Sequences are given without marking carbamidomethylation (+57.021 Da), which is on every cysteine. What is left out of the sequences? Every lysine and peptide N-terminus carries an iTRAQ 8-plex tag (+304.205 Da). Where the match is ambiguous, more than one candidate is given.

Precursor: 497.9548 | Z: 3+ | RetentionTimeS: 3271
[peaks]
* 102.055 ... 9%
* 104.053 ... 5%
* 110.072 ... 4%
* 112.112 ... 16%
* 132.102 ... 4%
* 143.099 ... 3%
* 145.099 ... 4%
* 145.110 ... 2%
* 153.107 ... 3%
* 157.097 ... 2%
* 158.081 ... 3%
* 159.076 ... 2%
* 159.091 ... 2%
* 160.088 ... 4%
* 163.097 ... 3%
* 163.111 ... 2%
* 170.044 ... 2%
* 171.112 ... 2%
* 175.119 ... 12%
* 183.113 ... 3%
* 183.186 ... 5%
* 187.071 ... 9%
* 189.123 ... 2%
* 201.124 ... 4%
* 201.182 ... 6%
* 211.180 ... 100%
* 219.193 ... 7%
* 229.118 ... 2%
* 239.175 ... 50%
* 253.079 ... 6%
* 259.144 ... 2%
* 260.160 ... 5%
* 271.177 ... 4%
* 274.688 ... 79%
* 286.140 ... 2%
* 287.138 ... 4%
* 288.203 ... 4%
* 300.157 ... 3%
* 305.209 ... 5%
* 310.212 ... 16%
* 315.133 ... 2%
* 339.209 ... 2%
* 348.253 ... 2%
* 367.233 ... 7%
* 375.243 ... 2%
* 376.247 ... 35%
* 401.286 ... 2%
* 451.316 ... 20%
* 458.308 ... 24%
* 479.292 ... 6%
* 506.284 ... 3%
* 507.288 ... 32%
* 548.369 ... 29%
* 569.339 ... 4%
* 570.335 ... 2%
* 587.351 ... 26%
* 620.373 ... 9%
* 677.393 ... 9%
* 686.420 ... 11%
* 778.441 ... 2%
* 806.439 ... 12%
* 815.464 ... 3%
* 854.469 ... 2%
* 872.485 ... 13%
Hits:
1) AMLGEVEGLLR	confident, 99%
Theoretical neutral mass: 1490.8434 Da | Mass error: -0.5 ppm | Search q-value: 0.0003 | Neutral mass: 1490.843 Da
Explained peaks: 175.119 is y1, 288.203 is y2, 401.286 is y3, 458.308 is y4, 587.351 is y5, 686.420 is y6, 815.464 is y7, 872.485 is y8, 376.247 is b1, 507.288 is b2, 620.373 is b3, 677.393 is b4, 806.439 is b5, 271.177 is y2-NH3, 569.339 is y5-H2O, 854.469 is y8-H2O, 348.253 is a1, 479.292 is a2, 778.441 is a5, 286.140 is int. GEV, 300.157 is int. LGE, 102.055 is Imm-E, 104.053 is Imm-M

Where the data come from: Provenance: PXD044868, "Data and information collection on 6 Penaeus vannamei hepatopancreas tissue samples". The sample was obtained from Penaeus vannamei. Conditions of this sample: material: hepatopancreas; treatment: white spot syndrome virus infection; time: 12 h post infection. Cleavage enzyme: trypsin. For these measurements the instrument was Q Exactive HF.